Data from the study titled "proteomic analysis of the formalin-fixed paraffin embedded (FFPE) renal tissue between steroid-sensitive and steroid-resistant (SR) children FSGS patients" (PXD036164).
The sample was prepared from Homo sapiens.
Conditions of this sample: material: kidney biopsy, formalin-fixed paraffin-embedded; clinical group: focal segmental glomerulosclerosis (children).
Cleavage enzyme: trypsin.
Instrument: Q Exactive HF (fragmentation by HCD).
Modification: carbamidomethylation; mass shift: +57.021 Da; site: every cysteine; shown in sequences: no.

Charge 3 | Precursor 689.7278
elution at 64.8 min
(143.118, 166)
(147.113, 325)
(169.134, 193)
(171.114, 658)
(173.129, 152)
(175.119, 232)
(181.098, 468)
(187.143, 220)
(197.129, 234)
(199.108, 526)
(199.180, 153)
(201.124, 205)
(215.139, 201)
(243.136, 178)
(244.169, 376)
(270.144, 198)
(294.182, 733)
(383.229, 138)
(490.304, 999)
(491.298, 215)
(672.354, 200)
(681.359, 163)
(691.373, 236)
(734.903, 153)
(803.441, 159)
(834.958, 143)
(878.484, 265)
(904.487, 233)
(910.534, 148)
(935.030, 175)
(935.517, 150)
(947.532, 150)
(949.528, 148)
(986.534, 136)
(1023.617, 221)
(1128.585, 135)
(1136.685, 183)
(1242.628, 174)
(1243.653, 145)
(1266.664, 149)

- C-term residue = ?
  Lysine, i.e. K.

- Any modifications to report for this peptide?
  Nope.

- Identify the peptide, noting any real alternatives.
  PTLSSILLNSHTDVVPVFK
Est. probability: 99%

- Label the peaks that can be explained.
  y_1+ 147.113, a_2+ 171.114, int(LS-CO) 173.129, b_2-H2O+ 181.098, int(TL-CO) 187.143, y_3++ 197.129, b_2+ 199.108, int(LS) 201.124, int(TL) 215.139, y_2+ 294.182, y_4+ 490.304, b_13-H2O++ 681.359, y_13++ 734.903, y_15++ 834.958, y_16++ 878.484, y_17++ 935.030, y_11+ 1242.628

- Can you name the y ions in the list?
  y1, y2, y3, y4, y11, y13, y15, y16 and y17.

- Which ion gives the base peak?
  At m/z 490.304: y_4+, corresponding to the last 4 residues (PVFK), charge 1+.